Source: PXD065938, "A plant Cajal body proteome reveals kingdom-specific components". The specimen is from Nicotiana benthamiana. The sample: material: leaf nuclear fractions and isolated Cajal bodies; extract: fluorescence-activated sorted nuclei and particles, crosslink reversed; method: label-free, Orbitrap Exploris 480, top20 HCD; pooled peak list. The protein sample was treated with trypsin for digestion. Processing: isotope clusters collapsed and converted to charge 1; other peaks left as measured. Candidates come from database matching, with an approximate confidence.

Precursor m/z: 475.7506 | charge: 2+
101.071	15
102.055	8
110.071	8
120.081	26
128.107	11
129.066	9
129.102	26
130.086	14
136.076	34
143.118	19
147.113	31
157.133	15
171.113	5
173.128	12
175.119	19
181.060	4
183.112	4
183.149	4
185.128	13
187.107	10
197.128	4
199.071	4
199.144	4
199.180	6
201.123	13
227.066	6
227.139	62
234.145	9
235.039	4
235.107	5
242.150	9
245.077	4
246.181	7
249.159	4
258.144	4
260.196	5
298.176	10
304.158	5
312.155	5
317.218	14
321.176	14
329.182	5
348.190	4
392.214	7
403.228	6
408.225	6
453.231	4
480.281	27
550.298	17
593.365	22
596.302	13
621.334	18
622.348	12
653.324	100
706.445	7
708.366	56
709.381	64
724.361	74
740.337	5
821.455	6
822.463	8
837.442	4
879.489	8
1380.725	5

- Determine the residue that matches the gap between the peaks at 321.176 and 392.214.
  The residue mass of alanine (A) is 71.037, which matches the gap of 71.038.

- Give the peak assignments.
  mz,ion
120.081,imm(F)
129.102,y1-H2O
130.086,y1-NH3
147.113,y1
199.144,a2
227.139,b2
234.145,y2
242.150,int(LAG)
298.176,b3
321.176,y3
392.214,y4
596.302,y6
653.324,y7
724.361,y8
837.442,y9

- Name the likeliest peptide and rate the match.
  [Acetyl]-ALAGGFASSK
ID confidence: 0.99
Close rivals: n/a